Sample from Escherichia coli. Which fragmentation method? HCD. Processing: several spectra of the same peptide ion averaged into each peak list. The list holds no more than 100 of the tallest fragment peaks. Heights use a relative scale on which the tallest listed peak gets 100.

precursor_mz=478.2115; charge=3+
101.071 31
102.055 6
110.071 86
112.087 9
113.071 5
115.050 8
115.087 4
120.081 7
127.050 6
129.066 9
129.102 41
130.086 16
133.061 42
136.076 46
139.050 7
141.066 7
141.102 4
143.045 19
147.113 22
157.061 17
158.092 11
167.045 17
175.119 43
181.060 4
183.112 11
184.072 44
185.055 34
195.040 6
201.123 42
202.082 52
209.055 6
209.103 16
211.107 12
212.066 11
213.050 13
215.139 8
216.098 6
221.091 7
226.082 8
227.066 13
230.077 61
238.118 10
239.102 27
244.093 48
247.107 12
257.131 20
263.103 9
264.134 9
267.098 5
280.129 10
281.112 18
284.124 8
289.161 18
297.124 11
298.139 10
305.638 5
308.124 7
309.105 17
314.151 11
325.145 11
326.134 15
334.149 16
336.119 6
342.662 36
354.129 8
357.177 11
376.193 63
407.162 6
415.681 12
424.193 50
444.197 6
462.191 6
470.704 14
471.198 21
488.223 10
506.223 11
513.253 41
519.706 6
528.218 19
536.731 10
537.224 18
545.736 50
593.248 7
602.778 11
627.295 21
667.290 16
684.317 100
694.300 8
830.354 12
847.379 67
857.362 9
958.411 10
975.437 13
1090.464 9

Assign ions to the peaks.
[(101.07, "immonium Q"), (110.07, "immonium H"), (112.09, "immonium R-NH3"), (136.08, "immonium Y"), (158.09, "y1-NH3"), (175.12, "y1"), (202.08, "a2"), (212.07, "b2-H2O"), (213.05, "b2-NH3"), (216.10, "internal DQ-CO"), (221.09, "internal YG"), (230.08, "b2"), (244.09, "internal DQ"), (257.13, "y4^2"), (289.16, "y2"), (305.64, "y5-NH3^2"), (314.15, "y5^2"), (326.13, "b3-NH3"), (334.15, "y6-NH3^2"), (342.66, "y6^2"), (357.18, "internal LDQ"), (376.19, "y3"), (407.16, "internal DQY"), (415.68, "y7-NH3^2"), (424.19, "y7^2"), (488.22, "y8^2"), (513.25, "y4"), (536.73, "y9-H2O^2"), (537.22, "y9-NH3^2"), (545.74, "y9^2"), (627.30, "y5"), (667.29, "y6-NH3"), (684.32, "y6"), (830.35, "y7-NH3"), (847.38, "y7"), (958.41, "y8-NH3"), (975.44, "y8"), (1090.46, "y9")]

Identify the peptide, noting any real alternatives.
{"NDLDQYGNHSNR": "99%"}

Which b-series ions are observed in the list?
b2.